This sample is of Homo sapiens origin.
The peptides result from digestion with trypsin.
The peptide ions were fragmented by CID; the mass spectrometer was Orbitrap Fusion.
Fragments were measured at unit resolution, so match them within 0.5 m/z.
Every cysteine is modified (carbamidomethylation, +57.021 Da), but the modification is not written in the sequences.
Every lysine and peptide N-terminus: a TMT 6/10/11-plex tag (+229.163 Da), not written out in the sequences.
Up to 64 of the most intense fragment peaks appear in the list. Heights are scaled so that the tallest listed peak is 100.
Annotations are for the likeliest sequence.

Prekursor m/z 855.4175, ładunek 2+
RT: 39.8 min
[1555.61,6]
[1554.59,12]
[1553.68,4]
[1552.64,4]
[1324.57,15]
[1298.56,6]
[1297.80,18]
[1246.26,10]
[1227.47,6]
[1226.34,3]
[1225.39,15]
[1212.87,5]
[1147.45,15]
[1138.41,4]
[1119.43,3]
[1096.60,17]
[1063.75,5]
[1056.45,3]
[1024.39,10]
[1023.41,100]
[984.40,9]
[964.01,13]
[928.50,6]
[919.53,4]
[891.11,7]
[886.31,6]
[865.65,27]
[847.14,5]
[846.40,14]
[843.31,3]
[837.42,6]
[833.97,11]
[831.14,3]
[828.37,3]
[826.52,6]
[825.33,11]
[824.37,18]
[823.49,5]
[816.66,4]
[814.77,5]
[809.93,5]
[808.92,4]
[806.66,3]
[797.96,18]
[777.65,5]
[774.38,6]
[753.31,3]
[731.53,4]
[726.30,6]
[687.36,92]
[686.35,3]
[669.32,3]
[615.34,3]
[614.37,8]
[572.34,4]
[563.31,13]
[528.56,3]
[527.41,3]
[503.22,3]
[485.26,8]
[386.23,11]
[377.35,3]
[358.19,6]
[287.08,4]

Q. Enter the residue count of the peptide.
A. It contains 13 residues.

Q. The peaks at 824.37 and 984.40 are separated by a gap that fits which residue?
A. Spacing 160.03 -> cysteine (C) with carbamidomethylation, residue mass 160.03.

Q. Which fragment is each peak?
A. y5 (563.31) | y6 +Y (726.30) | y7 +C (886.31) | y8 +H (1023.41) | y9 +D (1138.41) | y10 +S (1225.39) | y11 +V (1324.57) | b1 +G (287.08) | b2 +V (386.23) | b3 +V (485.26) | b4 +S (572.34) | b5 +D (687.36) | b6 +H (824.37) | b7 +C (984.40) | b8 +Y (1147.45) | b5-H2O (669.32) | a2 (358.19) | p-H2O 2+ (846.40) | b6 isotope (825.33) | y8 isotope (1024.39) | y10 isotope (1226.34)

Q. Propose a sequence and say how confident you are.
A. GVVSDHCYPFSGR
Match confidence: 99%
Other possibilities: none

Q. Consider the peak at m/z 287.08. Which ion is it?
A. m/z 287.08 is due to b1, that is, the first residue (G), charge 1+.

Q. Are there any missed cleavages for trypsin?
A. None present.